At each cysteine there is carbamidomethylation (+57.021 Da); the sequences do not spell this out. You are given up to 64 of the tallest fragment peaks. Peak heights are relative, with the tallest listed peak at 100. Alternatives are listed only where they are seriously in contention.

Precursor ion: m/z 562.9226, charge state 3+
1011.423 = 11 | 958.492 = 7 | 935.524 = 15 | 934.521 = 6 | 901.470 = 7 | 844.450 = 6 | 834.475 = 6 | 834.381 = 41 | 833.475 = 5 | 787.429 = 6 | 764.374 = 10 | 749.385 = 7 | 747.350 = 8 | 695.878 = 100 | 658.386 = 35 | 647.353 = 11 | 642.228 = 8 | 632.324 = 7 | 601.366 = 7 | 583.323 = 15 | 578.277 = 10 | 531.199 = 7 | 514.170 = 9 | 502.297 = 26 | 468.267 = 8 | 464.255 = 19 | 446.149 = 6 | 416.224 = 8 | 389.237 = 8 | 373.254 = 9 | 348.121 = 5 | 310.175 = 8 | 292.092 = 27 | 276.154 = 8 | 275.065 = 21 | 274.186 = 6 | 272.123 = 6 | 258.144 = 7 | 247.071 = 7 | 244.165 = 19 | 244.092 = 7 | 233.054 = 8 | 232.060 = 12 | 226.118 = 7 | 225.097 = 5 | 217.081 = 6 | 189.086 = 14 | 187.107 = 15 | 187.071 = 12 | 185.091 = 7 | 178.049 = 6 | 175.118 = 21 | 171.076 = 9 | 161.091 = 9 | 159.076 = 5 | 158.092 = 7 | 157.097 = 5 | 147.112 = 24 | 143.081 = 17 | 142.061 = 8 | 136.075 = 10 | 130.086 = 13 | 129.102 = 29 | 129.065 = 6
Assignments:
158.09 y1-17
175.12 y1
225.10 b2
274.19 y2
373.25 y3
502.30 y4
514.17 b4
601.37 y5
642.23 b5
658.39 y6
787.43 y7
844.45 y8
901.47 y9
958.49 y10
Proposed sequence: HSCEQSGGGEGVEVVR
ID confidence: firm, 99%
Formula: C66H107N23O27S
Monoisotopic mass: 1685.7427 Da
Error: +1.9 ppm
Bond coverage: 13 of 15
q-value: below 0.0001
Protein: Phosphatidylinositol transfer protein cytoplasmic 1b (pitpnc1b, A0A671XKD9)
Position in protein: 28-43
Protein's organism: Sparus aurata
Order taken from the database: H1-S2, C3-E4

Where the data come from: The sample comes from Sparus aurata. Conditions of this sample: material: skin mucus; treatment: hypoxia. Proteins were subjected to digestion with trypsin. The data come from Q Exactive.